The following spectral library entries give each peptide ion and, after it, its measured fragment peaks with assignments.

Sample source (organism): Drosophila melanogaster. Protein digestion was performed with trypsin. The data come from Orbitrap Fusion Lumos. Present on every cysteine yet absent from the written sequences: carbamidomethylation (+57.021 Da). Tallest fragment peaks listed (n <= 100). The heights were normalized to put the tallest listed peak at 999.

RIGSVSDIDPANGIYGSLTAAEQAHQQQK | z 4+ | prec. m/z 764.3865
178.181	62	?
201.121	22	internal-SL
283.140	37	internal-PAN
340.163	25	internal-PANG
414.243	23	b4
425.248	29	?
436.266	26	?
520.778	38	b10 2+
600.343	49	b6
675.398	49	?
682.036	49	?
682.355	51	?
692.035	17	?
692.682	53	?
698.363	34	b14 2+
699.012	92	?
699.335	64	?
704.690	20	y20 3+
715.369	245	b7
716.363	47	?
746.383	29	?
760.132	44	precursor-NH3 4+
822.360	35	?
828.458	75	b8
852.469	131	?
867.435	44	y7
871.509	101	?
886.937	40	y16 2+
887.448	51	?
916.468	41	?
925.467	36	b9-H2O
943.481	777	b9
972.479	35	y18 2+
996.479	56	y8
1008.514	51	?
1048.031	59	y20-NH3 2+
1048.516	83	?
1056.516	36	y20 2+
1065.536	43	?
1067.498	73	?
1111.574	73	b11
1114.045	43	y21 2+
1138.547	45	y10
1239.623	71	y11
1282.630	356	b13
1283.664	55	?
1439.753	185	?
1496.747	305	y14
1537.903	94	?
1659.750	52	?
1659.805	999	y15
1829.893	309	y17
1943.950	301	y18
2074.089	156	?
2112.025	396	?
2112.055	333	y20
Confidence: 99%